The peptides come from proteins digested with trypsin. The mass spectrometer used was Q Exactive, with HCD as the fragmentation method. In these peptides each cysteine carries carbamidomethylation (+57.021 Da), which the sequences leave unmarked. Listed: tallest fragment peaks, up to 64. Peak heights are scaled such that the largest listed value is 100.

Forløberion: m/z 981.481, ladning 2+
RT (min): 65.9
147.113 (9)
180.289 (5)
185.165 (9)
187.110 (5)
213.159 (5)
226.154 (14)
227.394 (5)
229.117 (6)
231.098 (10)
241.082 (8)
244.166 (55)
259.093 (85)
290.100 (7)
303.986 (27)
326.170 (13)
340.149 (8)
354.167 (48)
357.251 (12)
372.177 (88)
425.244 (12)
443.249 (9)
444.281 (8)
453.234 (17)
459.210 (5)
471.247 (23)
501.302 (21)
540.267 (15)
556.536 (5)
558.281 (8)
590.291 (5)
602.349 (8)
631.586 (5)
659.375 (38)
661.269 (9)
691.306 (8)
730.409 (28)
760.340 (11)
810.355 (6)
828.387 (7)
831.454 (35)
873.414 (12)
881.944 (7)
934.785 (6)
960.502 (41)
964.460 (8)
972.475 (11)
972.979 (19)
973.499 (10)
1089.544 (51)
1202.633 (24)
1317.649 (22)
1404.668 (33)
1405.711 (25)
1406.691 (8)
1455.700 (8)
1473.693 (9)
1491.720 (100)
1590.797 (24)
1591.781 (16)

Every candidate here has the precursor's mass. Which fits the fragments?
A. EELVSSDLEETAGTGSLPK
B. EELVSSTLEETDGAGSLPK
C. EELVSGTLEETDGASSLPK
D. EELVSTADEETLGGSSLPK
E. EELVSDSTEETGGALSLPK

A

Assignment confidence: 99%
Assigned peaks:
147.113  y1
185.165  internal LV-CO
187.110  internal VS
213.159  internal LV
226.154  y2-H2O
229.117  internal DL
231.098  a2
241.082  b2-H2O
244.166  y2
259.093  b2
290.100  internal SSD
354.167  b3-H2O
357.251  y3
372.177  b3
443.249  a4
444.281  y4
453.234  b4-H2O
471.247  b4
501.302  y5
540.267  b5-H2O
558.281  b5
602.349  y6
659.375  y7
730.409  y8
760.340  b7
831.454  y9
873.414  b8
960.502  y10
972.475  precursor-H2O++
972.979  precursor-NH3++
1089.544  y11
1202.633  y12
1317.649  y13
1404.668  y14
1473.693  y15-H2O
1491.720  y15
1590.797  y16